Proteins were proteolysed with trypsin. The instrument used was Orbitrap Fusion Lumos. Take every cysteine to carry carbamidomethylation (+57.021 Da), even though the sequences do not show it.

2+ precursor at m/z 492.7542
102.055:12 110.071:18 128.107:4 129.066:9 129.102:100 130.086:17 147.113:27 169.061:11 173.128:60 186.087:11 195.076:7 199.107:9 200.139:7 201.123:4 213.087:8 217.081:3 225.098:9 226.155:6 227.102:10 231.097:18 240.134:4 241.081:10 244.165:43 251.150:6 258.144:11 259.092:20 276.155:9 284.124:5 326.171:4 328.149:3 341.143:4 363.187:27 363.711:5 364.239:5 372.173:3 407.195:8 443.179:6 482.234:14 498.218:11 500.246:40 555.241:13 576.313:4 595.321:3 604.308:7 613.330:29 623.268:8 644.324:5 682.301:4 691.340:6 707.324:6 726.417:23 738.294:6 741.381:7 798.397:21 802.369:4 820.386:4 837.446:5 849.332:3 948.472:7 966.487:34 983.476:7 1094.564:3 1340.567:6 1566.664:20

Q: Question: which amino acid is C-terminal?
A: The residue is lysine (K).

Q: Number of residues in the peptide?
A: 8 amino acid residues.

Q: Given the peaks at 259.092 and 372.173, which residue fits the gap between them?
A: The residue mass of leucine or isoleucine (L/I) is 113.084, which matches the gap of 113.081.

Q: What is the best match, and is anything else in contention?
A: EELLHSEK
Match confidence: very strong
Close rivals: none close

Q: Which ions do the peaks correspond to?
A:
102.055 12 a1
110.071 18 imm(H)
128.107 4 ?
129.066 9 ?
129.102 100 y1-H2O
130.086 17 y1-NH3
147.113 27 y1
169.061 11 ?
173.128 60 ?
186.087 11 ?
195.076 7 ?
199.107 9 ?
200.139 7 ?
201.123 4 ?
213.087 8 ?
217.081 3 ?
225.098 9 ?
226.155 6 ?
227.102 10 ?
231.097 18 a2
240.134 4 ?
241.081 10 b2-H2O
244.165 43 ?
251.150 6 ?
258.144 11 y2-H2O
259.092 20 b2
276.155 9 y2
284.124 5 ?
326.171 4 ?
328.149 3 ?
341.143 4 ?
363.187 27 y3
363.711 5 y6²⁺
364.239 5 ?
372.173 3 b3
407.195 8 ?
443.179 6 ?
482.234 14 y4-H2O
498.218 11 ?
500.246 40 y4
555.241 13 ?
576.313 4 ?
595.321 3 y5-H2O
604.308 7 b5-H2O
613.330 29 y5
623.268 8 ?
644.324 5 ?
682.301 4 ?
691.340 6 b6-H2O
707.324 6 ?
726.417 23 y6
738.294 6 ?
741.381 7 ?
798.397 21 ?
802.369 4 ?
820.386 4 b7-H2O
837.446 5 y7-H2O
849.332 3 ?
948.472 7 ?
966.487 34 ?
983.476 7 ?
1094.564 3 ?
1340.567 6 ?
1566.664 20 ?

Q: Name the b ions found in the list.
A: b2 and b3.

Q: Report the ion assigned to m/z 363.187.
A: The ion y3 gives the peak at m/z 363.187; it corresponds to the last 3 residues (SEK), charge 1+.

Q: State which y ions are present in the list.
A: y1, y2, y3, y4, y5 and y6.